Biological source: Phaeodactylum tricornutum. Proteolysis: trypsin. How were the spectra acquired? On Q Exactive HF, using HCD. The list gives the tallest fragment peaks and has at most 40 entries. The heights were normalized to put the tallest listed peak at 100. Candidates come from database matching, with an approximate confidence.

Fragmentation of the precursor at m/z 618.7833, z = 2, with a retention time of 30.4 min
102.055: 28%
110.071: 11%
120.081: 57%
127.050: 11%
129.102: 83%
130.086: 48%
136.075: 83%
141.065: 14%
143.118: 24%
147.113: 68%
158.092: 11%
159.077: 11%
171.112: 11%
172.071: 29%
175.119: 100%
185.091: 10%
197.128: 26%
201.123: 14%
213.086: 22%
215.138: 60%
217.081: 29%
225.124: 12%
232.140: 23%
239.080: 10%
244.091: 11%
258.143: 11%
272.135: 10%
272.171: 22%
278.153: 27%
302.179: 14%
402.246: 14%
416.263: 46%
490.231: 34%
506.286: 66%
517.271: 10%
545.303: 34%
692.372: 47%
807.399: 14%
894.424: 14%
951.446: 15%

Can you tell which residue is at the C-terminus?
It is arginine (R).

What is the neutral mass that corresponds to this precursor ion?
From (m/z − 1.00728) × 2 we get 1235.552 Da.

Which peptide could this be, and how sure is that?
GNNGSDFEALGR (confident, 99%)

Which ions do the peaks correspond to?
| m/z | ion |
|---|---|
| 175.119 | y1 |
| 120.081 | F immonium |
| 692.372 | y6 |
| 416.263 | y4 |
| 545.303 | y5 |
| 172.071 | b2 |
| 102.055 | E immonium |
| 232.140 | y2 |
| 951.446 | y9 |
| 894.424 | y8 |
| 807.399 | y7 |
| 158.092 | y1-17 |